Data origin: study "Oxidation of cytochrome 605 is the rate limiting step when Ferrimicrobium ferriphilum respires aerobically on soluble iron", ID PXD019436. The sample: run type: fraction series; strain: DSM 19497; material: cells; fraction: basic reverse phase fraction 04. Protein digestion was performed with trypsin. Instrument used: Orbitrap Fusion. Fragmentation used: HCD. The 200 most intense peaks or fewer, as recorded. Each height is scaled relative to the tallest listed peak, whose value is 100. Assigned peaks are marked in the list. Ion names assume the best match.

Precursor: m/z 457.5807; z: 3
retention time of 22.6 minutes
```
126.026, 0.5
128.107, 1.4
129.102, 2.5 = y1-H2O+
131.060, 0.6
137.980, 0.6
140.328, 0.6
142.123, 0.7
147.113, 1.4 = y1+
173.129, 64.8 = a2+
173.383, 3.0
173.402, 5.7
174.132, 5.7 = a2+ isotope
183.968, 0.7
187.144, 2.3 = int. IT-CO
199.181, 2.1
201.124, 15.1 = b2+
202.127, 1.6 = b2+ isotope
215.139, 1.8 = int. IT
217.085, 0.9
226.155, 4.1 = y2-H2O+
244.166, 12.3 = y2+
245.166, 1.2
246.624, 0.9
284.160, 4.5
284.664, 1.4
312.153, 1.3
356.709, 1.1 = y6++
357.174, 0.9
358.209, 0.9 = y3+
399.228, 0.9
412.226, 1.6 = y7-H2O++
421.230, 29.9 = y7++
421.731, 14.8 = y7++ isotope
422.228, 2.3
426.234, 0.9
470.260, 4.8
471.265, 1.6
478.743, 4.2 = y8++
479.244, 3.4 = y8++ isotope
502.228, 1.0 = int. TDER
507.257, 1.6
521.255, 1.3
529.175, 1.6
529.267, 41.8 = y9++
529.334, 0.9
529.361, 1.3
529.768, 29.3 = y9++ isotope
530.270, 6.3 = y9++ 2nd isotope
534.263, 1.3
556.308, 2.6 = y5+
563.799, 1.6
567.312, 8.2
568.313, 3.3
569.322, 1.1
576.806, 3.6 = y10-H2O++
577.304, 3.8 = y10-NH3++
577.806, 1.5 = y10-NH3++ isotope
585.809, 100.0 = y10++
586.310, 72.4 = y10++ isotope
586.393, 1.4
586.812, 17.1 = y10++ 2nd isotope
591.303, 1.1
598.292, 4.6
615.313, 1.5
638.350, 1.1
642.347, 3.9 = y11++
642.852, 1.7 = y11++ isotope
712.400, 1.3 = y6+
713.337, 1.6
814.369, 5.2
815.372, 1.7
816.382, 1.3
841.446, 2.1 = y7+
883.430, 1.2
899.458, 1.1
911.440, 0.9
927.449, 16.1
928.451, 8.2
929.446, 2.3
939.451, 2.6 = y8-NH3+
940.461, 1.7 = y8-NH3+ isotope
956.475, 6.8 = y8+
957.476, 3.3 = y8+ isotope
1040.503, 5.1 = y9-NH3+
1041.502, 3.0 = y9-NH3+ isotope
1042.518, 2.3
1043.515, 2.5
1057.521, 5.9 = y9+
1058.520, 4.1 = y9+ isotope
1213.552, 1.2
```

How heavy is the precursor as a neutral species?
Multiplying (m/z − 1.00728) by 3 gives a neutral mass of 1369.720 Da.

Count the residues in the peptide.
Residue count: 12.

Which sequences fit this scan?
{"SLITDERPTNPK": "99%"}

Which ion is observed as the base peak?
At m/z 585.809: y10++, corresponding to the last 10 residues (ITDERPTNPK), charge 2+.

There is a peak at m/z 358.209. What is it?
m/z 358.209 corresponds to y3+, i.e. the last 3 residues (NPK), charge 1+.

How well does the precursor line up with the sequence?
The calculated m/z equals 457.5807; accordingly, the error equals +0.1 ppm.